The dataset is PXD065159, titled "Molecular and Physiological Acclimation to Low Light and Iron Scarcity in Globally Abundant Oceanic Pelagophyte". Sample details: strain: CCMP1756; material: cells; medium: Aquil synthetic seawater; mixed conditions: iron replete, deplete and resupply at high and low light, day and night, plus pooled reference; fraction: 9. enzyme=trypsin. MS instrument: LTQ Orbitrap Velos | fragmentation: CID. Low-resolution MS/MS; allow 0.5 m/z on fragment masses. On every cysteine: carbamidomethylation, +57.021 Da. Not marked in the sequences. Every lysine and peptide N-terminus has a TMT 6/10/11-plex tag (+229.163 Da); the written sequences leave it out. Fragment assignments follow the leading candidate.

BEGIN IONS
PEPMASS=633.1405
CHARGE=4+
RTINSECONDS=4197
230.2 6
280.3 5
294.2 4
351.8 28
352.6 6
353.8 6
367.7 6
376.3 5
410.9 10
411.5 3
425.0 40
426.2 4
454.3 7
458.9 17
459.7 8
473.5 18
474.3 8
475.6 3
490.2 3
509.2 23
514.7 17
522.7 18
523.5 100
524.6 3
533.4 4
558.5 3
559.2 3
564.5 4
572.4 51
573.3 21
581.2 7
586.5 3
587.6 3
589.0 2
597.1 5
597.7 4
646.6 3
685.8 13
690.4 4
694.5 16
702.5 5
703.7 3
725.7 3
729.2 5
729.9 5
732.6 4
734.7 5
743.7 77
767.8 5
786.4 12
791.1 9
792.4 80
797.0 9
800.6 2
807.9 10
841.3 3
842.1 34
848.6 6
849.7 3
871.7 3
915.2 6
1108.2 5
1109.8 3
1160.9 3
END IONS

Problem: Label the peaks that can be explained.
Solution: y4++ = 351.8; b3++ = 425.0; y6++ = 458.9; b4++ = 473.5; b5++ = 522.7; b6++ = 572.4; b8++ = 685.8; y4 = 702.5; y4 isotope = 703.7; y11++ = 743.7; b10++ = 807.9; b3 = 848.6; b3 isotope = 849.7

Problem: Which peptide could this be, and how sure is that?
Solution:
* KFNPVVLIDEVDKLGR (99%)

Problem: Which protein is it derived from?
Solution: Lon protease homolog (PECAL_1P17930, A0A8J2WEL0), residues 539 to 554.

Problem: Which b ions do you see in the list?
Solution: b3, b4, b5, b6, b8 and b10.

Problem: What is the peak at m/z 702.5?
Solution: The peak at m/z 702.5 is the ion y4, which here means the last 4 residues (KLGR), charge 1+.

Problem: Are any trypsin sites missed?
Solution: 2, on the C-terminal side of K1 and K13.